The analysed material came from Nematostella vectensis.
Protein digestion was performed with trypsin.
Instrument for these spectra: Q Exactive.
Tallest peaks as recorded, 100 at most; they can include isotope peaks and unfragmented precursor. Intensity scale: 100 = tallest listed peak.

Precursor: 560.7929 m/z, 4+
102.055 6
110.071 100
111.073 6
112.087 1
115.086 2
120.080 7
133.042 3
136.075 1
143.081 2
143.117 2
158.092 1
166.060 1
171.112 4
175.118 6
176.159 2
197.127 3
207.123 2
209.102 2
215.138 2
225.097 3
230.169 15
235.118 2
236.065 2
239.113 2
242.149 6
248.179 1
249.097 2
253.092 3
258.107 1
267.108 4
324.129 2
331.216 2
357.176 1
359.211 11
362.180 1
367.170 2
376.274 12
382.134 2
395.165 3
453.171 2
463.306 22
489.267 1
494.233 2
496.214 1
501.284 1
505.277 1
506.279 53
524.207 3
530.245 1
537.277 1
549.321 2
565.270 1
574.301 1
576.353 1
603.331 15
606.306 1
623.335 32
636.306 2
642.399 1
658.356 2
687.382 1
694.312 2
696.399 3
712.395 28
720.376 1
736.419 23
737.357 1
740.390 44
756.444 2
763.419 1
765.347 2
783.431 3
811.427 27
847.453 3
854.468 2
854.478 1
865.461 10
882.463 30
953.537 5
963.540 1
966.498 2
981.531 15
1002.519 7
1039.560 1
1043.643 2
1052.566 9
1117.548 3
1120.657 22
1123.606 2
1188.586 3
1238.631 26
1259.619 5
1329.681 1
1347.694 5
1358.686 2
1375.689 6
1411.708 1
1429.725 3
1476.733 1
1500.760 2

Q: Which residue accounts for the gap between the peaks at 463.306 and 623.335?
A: The gap is 160.029, which matches cysteine (C) with carbamidomethylation, residue mass 160.031.

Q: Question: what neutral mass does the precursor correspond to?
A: 2239.142 Da [(m/z − 1.00728) × 4].

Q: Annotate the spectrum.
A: y1 = 376.274 | y2 = 463.306 | y3 = 623.335 | y4 = 736.419 | y5 = 865.461 | y6 = 1002.519 | y7 = 1117.548 | y8 = 1188.586 | y9 = 1259.619 | y10 = 1358.686 | y11 = 1429.725 | y12 = 1500.760 | b1 = 359.211 | b2 = 506.279 | b3 = 603.331 | b4 = 740.390 | b5 = 811.427 | b6 = 882.463 | b7 = 981.531 | b8 = 1052.566 | b9 = 1123.606 | b10 = 1238.631 | b11 = 1375.689 | y3-NH3 = 606.306 | y5-H2O = 847.453 | y11-H2O = 1411.708 | a1 = 331.216 | a4 = 712.395 | a5 = 783.431 | a6 = 854.468 | a7 = 953.537 | a11 = 1347.694 | internal AA-CO = 115.086 | internal AA = 143.081 | internal AV-CO = 143.117 | internal AV = 171.112 | internal PH-CO = 207.123 | internal HA = 209.102 | internal DH-CO = 225.097 | internal PH = 235.118 | internal HE-CO = 239.113 | internal AAV = 242.149 | internal HE-H2O = 249.097 | internal DH = 253.092 | internal AAD = 258.107 | internal HE = 267.108 | internal ADH = 324.129 | internal VAAD = 357.176 | internal DHE = 382.134 | internal AADH = 395.165 | internal ADHE = 453.171 | E immonium = 102.055 | H immonium = 110.071 | F immonium = 120.080 | C(cam) immonium = 133.042 | whole tag = 230.169 | H immonium+i = 111.073

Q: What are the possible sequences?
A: [TMT6plex]-EFPHAAVAADHELC[Carbamidomethyl]SK[TMT6plex] [confident]

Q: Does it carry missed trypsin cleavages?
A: None present.